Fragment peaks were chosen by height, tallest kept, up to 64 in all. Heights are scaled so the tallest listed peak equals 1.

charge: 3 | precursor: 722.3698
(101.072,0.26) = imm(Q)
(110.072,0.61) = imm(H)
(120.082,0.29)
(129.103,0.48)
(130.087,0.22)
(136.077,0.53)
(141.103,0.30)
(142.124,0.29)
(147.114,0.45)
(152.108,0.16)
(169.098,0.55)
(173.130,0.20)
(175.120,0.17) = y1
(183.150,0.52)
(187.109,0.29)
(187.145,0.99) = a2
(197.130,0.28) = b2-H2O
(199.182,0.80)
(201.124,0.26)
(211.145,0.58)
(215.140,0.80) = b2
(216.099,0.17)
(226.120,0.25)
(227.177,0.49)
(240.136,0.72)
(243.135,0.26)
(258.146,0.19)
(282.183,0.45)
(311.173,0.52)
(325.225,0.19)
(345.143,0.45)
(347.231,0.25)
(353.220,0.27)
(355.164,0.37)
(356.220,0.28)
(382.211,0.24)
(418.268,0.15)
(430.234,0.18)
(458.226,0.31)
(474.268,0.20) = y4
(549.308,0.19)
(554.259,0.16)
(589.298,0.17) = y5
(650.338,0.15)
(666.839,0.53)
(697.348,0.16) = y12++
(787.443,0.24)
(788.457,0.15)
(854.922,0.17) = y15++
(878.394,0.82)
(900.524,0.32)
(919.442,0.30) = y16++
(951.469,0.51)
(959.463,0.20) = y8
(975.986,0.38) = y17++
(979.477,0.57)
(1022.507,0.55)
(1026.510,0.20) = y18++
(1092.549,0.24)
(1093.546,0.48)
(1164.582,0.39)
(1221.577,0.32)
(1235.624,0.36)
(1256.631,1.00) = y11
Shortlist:
1) LTIEDLSHPSINQQDEIGR | 0.99
Modified residues: none
Formula: C91H149N27O34
Precursor error: +5.3 ppm
Intensity explained: 25%
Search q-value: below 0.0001
Protein: Uncharacterized protein (CAALFM_C405310WA, A0A1D8PMA4)
Location: 36-54
Taxon: Candida albicans
Precursor neutral mass: 2164.088 Da
Order not shown by the fragments: D5-S7, P9-I11, N12-Q14, E16-G18

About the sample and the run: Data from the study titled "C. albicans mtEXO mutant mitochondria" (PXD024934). Taxonomy: Candida albicans. The sample: material: isolated mitochondria; extract: FASP trypsin digest. Cleaved with trypsin. The fragmentation method was HCD, and the measurements were made on LTQ Orbitrap Elite.